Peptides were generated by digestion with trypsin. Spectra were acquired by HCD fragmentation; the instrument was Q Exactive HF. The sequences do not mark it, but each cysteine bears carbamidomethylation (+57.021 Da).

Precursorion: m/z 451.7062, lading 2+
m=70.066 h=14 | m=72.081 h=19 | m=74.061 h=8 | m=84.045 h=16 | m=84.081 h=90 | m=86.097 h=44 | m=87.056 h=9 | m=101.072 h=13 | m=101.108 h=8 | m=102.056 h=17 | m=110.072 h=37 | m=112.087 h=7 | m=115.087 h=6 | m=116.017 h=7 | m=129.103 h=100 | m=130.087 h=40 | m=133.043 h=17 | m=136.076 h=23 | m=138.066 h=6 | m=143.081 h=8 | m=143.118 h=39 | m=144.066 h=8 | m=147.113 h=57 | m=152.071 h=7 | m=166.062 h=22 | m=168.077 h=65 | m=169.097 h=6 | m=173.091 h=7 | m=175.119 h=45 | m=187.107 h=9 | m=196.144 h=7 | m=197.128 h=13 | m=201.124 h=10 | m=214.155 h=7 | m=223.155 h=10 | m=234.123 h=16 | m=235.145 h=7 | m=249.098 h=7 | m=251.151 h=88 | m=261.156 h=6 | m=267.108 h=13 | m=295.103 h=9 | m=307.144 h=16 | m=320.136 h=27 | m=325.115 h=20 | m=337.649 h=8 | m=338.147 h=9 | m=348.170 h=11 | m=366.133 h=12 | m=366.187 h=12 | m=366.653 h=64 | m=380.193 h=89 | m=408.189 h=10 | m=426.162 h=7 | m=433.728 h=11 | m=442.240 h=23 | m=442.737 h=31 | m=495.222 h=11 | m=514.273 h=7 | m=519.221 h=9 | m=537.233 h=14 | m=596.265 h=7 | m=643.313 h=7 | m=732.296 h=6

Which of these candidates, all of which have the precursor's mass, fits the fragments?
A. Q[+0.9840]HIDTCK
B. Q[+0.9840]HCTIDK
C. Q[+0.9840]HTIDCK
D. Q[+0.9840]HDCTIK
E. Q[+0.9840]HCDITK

Pick A, Q[+0.9840]HIDTCK. Matched fragment ions of the b and y series: 7 for A, 2 for B, 4 for C, 2 for D and 2 for E.

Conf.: strong, 95%
Identified fragments:
74.061 → immonium T
84.081 → immonium K-NH3
86.097 → immonium L/I
101.108 → immonium K
102.056 → a1
110.072 → immonium H
129.103 → y1-H2O
130.087 → y1-NH3
133.043 → immonium C(cam)
147.113 → y1
249.098 → b2-H2O
267.108 → b2
307.144 → y2
380.193 → b3
408.189 → y3
495.222 → b4
596.265 → b5